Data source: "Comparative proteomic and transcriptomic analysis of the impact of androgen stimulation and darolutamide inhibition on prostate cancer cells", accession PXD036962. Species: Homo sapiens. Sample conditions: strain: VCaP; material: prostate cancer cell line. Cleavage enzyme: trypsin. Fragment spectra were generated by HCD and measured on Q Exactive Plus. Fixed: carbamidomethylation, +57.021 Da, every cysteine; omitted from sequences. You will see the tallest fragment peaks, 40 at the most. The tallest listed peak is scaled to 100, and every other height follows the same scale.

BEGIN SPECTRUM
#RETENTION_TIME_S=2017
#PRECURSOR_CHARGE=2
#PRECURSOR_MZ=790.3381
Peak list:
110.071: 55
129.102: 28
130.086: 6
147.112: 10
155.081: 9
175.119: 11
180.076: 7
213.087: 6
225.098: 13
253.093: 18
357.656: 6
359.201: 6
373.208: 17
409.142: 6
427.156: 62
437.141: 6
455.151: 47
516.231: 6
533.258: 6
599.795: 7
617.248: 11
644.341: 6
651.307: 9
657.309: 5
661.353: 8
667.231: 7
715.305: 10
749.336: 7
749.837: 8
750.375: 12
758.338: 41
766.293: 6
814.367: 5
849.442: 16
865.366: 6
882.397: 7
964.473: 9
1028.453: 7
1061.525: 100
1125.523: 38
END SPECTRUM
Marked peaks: 175.119 -> y1, 715.305 -> y5, 814.367 -> y6, 1125.523 -> y9, 455.151 -> b4, 667.231 -> b6, 766.293 -> b7, 865.366 -> b8, 359.201 -> y3-CH4SO, 651.307 -> y5-CH4SO, 750.375 -> y6-CH4SO, 849.442 -> y7-CH4SO, 964.473 -> y8-CH4SO, 1061.525 -> y9-CH4SO, 437.141 -> b4-H2O, 427.156 -> a4, 758.338 -> precursor-CH4SO^2+, 110.071 -> imm. H
Best hit: SDDHPDVVYETM[Oxidation]R
How sure: confident, 99%
Elemental formula: C65H98N18O26S | Monoisotopic mass: 1578.6620 Da | Error: -0.2 ppm | Explained intensity: 69% | Cleavages seen: 5 of 12 | From protein: DCC-interacting protein 13-alpha (APPL1, Q9UKG1) | Measured neutral mass: 1578.662 Da | Order not fixed by the main ion series: S1-H4, P5-D6, Y9-M12